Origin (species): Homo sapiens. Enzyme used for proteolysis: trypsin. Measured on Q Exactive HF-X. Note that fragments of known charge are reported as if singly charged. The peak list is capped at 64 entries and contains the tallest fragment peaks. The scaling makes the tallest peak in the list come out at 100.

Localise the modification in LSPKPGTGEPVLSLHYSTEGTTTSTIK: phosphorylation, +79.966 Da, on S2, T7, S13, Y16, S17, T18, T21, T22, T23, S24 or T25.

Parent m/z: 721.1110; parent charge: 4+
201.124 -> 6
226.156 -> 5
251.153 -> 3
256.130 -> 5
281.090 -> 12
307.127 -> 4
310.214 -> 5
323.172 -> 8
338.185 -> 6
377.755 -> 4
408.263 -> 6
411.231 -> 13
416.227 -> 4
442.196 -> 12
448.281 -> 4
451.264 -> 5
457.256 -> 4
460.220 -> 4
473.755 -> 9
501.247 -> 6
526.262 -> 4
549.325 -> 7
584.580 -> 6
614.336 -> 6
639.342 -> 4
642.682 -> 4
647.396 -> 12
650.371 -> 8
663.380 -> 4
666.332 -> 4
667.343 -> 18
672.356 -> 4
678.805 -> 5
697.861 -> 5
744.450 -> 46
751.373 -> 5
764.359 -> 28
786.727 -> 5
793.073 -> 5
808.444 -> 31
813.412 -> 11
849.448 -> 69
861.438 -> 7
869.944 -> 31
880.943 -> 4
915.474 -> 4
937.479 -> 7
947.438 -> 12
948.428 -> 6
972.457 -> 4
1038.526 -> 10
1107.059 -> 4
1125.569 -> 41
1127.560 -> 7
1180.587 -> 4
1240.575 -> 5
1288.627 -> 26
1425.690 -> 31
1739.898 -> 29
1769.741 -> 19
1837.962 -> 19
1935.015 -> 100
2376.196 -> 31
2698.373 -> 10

It is S2, and not T7, that fits b2 at 281.090 and y23 at 2376.196. With the modification on S2 there is a fit to y17 at 1837.962, y18 at 1935.015 and y23 at 2376.196; with it on S13 there is not. Ion(s) y13 at 1425.690, y18 at 1935.015 and y23 at 2376.196: match for S2, no match for Y16. The site is S2, and the peptide is written LS(ph)PKPGTGEPVLSLHYSTEGTTTSTIK.

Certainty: secure
Marked peaks: y4 (448.281), y5 (549.325), y6 (650.371), y8 (808.444), y9 (937.479), y10 (1038.526), y11 (1125.569), y12 (1288.627), y13 (1425.690), y15^2 (813.412), y16^2 (869.944), y17 (1837.962), y18 (1935.015), y23 (2376.196), b2 (281.090), b9 (947.438), y16-NH3^2 (861.438), b4-H3PO4 (408.263), b7-H3PO4 (663.380), b9-H3PO4 (849.448), b10-H3PO4^2 (473.755), internal LS (201.124), internal PK (226.156), internal LH (251.153), internal PGT (256.130), internal PVL (310.214), internal SLH (338.185), internal PGTGE (442.196), internal SLHY (501.247)